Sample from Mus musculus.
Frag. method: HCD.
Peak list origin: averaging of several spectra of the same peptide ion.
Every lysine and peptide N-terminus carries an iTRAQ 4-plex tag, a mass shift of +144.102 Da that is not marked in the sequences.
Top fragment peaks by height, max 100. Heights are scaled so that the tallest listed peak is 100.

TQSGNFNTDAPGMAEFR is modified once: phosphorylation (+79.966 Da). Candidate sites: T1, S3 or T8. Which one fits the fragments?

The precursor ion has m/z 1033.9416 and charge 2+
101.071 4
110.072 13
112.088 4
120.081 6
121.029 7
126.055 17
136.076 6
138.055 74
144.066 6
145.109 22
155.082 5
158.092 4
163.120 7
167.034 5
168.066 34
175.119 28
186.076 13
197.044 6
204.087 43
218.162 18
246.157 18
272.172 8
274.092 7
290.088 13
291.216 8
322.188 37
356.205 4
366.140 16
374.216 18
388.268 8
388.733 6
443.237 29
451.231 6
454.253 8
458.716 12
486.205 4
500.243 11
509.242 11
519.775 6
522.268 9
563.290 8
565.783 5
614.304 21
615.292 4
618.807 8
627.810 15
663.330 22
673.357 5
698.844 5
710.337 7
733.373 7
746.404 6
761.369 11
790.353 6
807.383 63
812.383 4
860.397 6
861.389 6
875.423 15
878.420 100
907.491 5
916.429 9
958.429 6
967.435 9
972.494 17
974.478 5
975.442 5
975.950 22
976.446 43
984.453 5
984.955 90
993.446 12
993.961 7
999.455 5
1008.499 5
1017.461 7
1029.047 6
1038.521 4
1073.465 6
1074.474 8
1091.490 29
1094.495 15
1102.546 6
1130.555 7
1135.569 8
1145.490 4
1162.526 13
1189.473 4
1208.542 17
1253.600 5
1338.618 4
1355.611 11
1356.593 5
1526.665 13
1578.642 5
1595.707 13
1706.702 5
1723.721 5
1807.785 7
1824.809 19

Placement on S3 fits b1 at 246.157 and b2 at 374.216; placement on T1 does not. y10 at 1094.495, y11 at 1208.542 and y14 at 1526.665: consistent with S3, not with T8. The answer is S3, corresponding to TQS(ph)GNFNTDAPGMAEFR.

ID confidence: 99%
Marked peaks:
Q immonium 101.071
R-NH3 immonium 112.088
F immonium 120.081
whole tag 145.109
PG internal 155.082
y1-NH3 158.092
y1 175.119
a1 218.162
b1 246.157
y2 322.188
b2-H2O 356.205
b2 374.216
b3-H3PO4 443.237
y3 451.231
PGMAE internal 486.205
y4 522.268
b5-H3PO4 614.304
y6 710.337
b6-H3PO4 761.369
y7-NH3 790.353
y7 807.383
y8-NH3 861.389
y8 878.420
y9-H2O 975.442
p-H3PO4²⁺ 984.955
y9 993.446
b9-H3PO4 1091.490
y10 1094.495
b10-H3PO4 1162.526
b9 1189.473
y11 1208.542
y12 1355.611
y12 M+1 1356.593
y14 1526.665
y15-H3PO4 1595.707